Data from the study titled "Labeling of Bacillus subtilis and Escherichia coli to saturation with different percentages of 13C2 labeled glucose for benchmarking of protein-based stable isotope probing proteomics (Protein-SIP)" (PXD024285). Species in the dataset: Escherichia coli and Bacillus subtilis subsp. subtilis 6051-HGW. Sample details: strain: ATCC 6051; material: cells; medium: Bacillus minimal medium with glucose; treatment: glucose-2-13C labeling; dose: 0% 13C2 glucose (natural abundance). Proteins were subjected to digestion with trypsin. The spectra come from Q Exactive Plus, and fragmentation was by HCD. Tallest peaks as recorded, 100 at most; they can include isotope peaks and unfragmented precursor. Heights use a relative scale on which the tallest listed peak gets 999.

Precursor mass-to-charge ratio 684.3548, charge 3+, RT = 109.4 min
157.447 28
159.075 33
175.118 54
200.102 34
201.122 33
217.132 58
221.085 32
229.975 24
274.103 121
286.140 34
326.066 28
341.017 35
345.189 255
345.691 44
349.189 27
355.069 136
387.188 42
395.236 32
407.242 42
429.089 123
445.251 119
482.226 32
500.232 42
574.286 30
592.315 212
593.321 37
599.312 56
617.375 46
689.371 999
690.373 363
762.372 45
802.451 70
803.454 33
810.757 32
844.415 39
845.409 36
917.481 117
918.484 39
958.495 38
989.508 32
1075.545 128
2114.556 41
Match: LGDVN[Deamidated]VYTISADLPFAQAR, 0.98
Modifications: deamidation on N5; Formula: C92H143N23O30; Calculated mass: 2050.0371 Da; Intensity explained: 78%; Bonds covered: 11 of 18; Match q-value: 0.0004; Taxon: Bacillus subtilis; Measured neutral mass: 2050.043 Da
What each peak is: internal SA at 159.075, y1 at 175.118, internal AQ at 200.102, internal IS at 201.122, internal SAD at 274.103, b3 at 286.140, y6++ at 345.189, y6++ iso1 at 345.691, internal ISAD at 387.188, y4 at 445.251, b5-H2O at 482.226, b5 at 500.232, y5 at 592.315, y5 iso1 at 593.321, b6 at 599.312, y6 at 689.371, y6 iso1 at 690.373, b7 at 762.372, y7 at 802.451, y7 iso1 at 803.454, y8 at 917.481, y8 iso1 at 918.484, b9-H2O at 958.495, y10 at 1075.545